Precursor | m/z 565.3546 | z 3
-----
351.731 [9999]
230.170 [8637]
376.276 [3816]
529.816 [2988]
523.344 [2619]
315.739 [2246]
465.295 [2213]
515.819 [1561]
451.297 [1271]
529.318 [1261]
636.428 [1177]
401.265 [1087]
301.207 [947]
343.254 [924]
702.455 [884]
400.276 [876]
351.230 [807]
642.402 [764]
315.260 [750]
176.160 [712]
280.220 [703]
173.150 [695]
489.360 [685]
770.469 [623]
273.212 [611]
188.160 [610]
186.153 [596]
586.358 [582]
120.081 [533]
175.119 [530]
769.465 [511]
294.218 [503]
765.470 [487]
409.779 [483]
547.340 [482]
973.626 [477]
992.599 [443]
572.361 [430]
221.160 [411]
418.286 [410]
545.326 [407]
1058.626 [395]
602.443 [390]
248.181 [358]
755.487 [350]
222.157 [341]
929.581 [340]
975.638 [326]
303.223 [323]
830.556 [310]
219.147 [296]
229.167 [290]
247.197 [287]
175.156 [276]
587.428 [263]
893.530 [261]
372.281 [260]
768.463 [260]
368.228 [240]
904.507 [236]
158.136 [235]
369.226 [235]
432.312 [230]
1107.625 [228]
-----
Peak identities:
y1: 376.276
y2: 523.344
y3: 636.428
y4: 765.470
y5: 893.530
y6: 992.599
y7: 1107.625
b1: 587.428
b1(2+): 294.218
b2: 702.455
b2(2+): 351.731
b3(2+): 401.265
b4: 929.581
b4(2+): 465.295
b5: 1058.626
b5(2+): 529.816
b6(2+): 586.358
immonium F: 120.081
tag ion: 230.170
First choice: [TMT6plex]-K[TMT6plex]DVQEIFK[TMT6plex], probability 99%
Mods: a TMT 6/10/11-plex tag on the N-terminus, a TMT 6/10/11-plex tag on K1 and a TMT 6/10/11-plex tag on K8
Matched intensity: 59%
Cleavages seen: 7 of 7
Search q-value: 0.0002

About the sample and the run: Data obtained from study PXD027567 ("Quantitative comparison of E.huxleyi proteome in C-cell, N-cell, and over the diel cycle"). This one is from Emiliania huxleyi. Proteolysis: trypsin. Tandem mass spectra were obtained on Q Exactive HF by means of HCD fragmentation.